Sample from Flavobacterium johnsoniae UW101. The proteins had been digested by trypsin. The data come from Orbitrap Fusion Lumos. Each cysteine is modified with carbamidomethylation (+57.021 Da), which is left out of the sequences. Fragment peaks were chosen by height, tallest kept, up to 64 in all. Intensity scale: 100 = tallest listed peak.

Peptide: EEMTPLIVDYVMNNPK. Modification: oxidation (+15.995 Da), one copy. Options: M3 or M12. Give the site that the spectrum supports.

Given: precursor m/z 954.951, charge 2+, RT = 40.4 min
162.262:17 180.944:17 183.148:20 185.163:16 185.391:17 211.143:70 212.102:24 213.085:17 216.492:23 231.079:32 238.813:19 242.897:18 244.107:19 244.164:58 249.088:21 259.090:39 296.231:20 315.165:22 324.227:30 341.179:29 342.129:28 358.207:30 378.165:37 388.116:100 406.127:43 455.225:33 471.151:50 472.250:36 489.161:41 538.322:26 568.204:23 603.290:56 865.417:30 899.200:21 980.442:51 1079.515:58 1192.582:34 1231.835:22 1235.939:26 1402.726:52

ion(s): y5 at 603.290, y9 at 1079.515 and y12 at 1402.726 | fits: M3 | does not fit: M12. Assigned site M3: EEM[+15.9949]TPLIVDYVMNNPK.

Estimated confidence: 99%
What each peak is: 183.148: PL-CO internal, 211.143: PL internal, 212.102: NP internal, 231.079: M[+15.9949]T-H2O internal, 244.164: y2, 249.088: M[+15.9949]T internal, 259.090: b2, 324.227: PLI internal, 341.179: y3-NH3, 342.129: b3-CH4SO, 358.207: y3, 378.165: VDY internal, 388.116: b3-H2O, 406.127: b3, 455.225: y4-NH3, 472.250: y4, 489.161: b4-H2O, 538.322: PLIVD internal, 603.290: y5, 865.417: y7, 980.442: y8, 1079.515: y9, 1192.582: y10, 1402.726: y12